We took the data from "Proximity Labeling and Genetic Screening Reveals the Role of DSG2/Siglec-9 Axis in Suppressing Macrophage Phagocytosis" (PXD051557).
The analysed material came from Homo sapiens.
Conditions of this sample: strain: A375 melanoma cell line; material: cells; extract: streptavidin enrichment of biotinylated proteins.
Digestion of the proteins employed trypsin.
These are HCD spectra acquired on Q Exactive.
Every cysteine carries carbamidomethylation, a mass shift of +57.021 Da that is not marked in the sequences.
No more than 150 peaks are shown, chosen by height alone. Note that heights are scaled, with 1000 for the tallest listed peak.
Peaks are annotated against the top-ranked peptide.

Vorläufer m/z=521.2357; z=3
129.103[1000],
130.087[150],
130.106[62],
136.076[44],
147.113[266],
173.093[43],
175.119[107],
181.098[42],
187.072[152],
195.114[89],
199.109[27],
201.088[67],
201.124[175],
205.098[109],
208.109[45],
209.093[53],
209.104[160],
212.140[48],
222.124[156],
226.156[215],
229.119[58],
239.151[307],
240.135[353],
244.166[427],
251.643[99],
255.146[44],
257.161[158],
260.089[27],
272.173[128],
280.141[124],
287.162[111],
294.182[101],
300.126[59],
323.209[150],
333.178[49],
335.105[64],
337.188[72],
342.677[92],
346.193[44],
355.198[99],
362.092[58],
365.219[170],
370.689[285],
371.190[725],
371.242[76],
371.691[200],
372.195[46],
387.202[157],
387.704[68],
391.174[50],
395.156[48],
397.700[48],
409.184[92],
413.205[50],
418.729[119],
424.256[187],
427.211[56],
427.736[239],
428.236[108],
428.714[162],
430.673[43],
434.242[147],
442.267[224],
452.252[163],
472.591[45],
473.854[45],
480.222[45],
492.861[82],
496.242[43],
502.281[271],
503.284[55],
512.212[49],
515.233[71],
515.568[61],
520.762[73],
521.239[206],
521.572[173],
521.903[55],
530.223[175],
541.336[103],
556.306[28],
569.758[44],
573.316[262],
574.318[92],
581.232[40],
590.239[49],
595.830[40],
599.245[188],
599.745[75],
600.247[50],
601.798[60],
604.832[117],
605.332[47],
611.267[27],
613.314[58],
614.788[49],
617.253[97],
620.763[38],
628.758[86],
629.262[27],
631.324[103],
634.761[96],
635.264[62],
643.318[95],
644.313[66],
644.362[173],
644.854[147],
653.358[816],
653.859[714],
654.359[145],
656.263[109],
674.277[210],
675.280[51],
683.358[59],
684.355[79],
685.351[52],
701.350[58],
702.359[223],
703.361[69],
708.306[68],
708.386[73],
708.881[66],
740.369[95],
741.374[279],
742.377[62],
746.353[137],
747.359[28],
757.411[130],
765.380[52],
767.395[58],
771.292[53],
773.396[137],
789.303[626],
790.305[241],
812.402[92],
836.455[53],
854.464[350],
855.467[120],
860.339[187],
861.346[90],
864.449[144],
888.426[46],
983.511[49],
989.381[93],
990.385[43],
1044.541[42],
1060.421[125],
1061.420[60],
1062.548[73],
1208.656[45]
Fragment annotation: 129.10 -> y1-H2O; 130.09 -> y1-NH3; 130.11 -> y1-H2O isotope; 147.11 -> y1; 251.64 -> y4 2+; 260.09 -> DSG internal; 280.14 -> AHA internal; 287.16 -> y5 2+; 294.18 -> y2; 300.13 -> b5-H2O 2+; 342.68 -> y6-H2O 2+; 365.22 -> y3; 387.20 -> y7 2+; 387.70 -> y7 2+ isotope; 395.16 -> b7 2+; 409.18 -> AEAH internal; 427.21 -> AHAF internal; 430.67 -> b8 2+; 502.28 -> y4; 503.28 -> y4 isotope; 512.21 -> b4-H2O; 515.23 -> parent-H2O 3+; 515.57 -> parent-H2O 3+ isotope; 521.24 -> parent 3+; 521.57 -> parent 3+ isotope; 521.90 -> parent 3+ 2nd isotope; 530.22 -> b4; 573.32 -> y5; 574.32 -> y5 isotope; 590.24 -> b11-H2O 2+; 599.25 -> b11 2+; 599.75 -> b11 2+ isotope; 600.25 -> b11 2+ 2nd isotope; 617.25 -> b5; 634.76 -> b12 2+; 635.26 -> b12 2+ isotope; 656.26 -> b6-H2O; 674.28 -> b6; 675.28 -> b6 isotope; 684.36 -> y6-H2O; 702.36 -> y6; 703.36 -> y6 isotope; 771.29 -> b7-H2O; 773.40 -> y7; 789.30 -> b7; 790.31 -> b7 isotope; 860.34 -> b8; 861.35 -> b8 isotope; 888.43 -> y8; 989.38 -> b9; 990.39 -> b9 isotope; 1060.42 -> b10; 1061.42 -> b10 isotope
Candidate: EREDSGDAEAHAFK - firm
Bond coverage: 10 of 13 | Observed mass: 1560.685 Da